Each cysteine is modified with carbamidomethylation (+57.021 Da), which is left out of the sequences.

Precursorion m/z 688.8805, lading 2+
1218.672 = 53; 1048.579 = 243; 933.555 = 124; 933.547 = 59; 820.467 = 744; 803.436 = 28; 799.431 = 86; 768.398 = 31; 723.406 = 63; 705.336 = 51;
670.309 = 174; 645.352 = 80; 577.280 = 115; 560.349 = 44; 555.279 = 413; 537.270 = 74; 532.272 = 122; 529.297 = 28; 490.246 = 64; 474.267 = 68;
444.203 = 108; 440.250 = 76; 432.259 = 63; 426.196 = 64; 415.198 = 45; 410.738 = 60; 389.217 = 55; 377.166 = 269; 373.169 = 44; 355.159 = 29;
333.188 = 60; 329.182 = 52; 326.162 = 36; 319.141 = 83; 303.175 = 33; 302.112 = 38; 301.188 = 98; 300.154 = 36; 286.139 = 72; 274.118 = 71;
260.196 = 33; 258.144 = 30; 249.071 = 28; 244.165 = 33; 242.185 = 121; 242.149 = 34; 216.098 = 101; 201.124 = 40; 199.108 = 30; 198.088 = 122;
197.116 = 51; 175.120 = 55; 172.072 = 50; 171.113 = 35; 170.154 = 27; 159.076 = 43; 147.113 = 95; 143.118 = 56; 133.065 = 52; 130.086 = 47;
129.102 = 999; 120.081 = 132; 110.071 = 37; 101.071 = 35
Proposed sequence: ASGIDLPYKVTGR
Match confidence: 99%
Runners-up: none
Mods: none
Molecular formula: C61H101N17O19
Matched intensity: 37%
Cleavages seen: 10 of 12
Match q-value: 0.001
Taxon: Saccharomyces cerevisiae
Neutral mass: 1375.746 Da
Residues the ladder does not order: A1-S2, T11-G12
Fragment assignments: 175.12 = y1, 333.19 = y3, 432.26 = y4, 560.35 = y5, 723.41 = y6, 820.47 = y7, 410.74 = y7 2+, 933.56 = y8, 1048.58 = y9, 1218.67 = y11, 159.08 = b2, 216.10 = b3, 329.18 = b4, 444.20 = b5, 803.44 = y7-NH3, 198.09 = b3-H2O, 426.20 = b5-H2O, 301.19 = a4, 258.14 = int. SGI, 286.14 = int. GID, 373.17 = int. SGID, 389.22 = int. PYK

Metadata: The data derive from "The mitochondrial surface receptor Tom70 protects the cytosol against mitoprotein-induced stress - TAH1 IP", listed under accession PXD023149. Source organism: Saccharomyces cerevisiae. Experimental condition: material: cell lysate; extract: GFP-Trap immunoprecipitate. For digestion, trypsin was used. Measurements were performed with Q Exactive HF as the instrument. Charge deconvolution was applied to those fragments whose charge was readable.